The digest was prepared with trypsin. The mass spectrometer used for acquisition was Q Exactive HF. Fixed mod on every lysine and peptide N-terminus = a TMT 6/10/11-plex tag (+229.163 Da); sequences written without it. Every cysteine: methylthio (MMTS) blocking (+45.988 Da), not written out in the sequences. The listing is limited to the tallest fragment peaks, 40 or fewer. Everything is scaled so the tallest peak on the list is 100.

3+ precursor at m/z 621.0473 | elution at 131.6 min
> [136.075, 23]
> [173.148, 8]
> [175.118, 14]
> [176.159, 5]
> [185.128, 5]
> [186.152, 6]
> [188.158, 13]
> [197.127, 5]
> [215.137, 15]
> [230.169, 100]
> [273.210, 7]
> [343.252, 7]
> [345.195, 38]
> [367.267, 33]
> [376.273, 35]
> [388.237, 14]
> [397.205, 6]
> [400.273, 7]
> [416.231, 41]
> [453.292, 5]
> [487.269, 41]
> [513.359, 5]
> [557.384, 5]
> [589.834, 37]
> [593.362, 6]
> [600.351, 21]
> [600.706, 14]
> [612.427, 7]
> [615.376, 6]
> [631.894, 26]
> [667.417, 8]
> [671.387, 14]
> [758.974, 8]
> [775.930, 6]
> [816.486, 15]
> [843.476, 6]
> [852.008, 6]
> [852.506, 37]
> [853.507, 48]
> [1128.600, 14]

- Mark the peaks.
  230.169 → whole tag
345.195 → b1
367.267 → y2++
376.273 → y1
388.237 → a2
416.231 → b2
453.292 → y4++
487.269 → b3
600.351 → b4
615.376 → precursor-NH3+++
671.387 → b5
758.974 → y11++
843.476 → b7
1128.600 → b10

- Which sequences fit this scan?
  DAALATALGDKK
Reliability: 99%

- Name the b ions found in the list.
  b1, b2, b3, b4, b5, b7 and b10.

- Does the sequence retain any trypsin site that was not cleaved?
  1, on the C-terminal side of K11.

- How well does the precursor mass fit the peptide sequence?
  The calculated m/z is 621.0502, so the error is -4.7 ppm.

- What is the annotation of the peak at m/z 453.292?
  Assignment for m/z 453.292: y4++, i.e. the last 4 residues (GDKK), charge 2+.